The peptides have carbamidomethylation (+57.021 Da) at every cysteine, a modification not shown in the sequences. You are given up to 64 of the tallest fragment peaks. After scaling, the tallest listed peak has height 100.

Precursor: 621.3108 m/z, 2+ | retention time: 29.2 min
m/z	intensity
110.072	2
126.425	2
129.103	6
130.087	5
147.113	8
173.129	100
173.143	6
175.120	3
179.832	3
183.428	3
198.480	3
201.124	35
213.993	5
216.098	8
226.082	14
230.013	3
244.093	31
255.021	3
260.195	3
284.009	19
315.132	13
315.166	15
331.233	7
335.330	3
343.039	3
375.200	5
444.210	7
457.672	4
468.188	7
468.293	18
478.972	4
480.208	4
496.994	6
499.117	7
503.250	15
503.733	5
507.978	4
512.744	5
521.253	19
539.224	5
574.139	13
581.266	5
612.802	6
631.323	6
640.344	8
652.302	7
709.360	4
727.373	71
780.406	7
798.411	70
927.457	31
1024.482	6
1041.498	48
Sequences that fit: {"SLNEASGDHALK": 0.99}
Chemical formula: C51H84N16O20; Calculated monoisotopic mass: 1240.6048 Da; Intensity explained: 78%; Organism: Homo sapiens; Order not shown by the fragments: S1-L2, G7-D8
Annotated peaks: {"110.072": "H immonium", "129.103": "y1-H2O", "130.087": "y1-NH3", "147.113": "y1", "173.129": "a2", "201.124": "b2", "216.098": "internal ASG", "226.082": "internal NE-H2O", "244.093": "internal NE", "260.195": "y2", "315.132": "internal NEA", "315.166": "b3", "331.233": "y3", "444.210": "b4", "468.293": "y4", "512.744": "y10-NH3 2+", "521.253": "y10 2+", "612.802": "prec-NH3 2+", "640.344": "y6", "709.360": "y7-H2O", "727.373": "y7", "780.406": "y8-H2O", "798.411": "y8", "927.457": "y9", "1024.482": "y10-NH3", "1041.498": "y10"}

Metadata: The sample derives from Homo sapiens. Fragmented by HCD.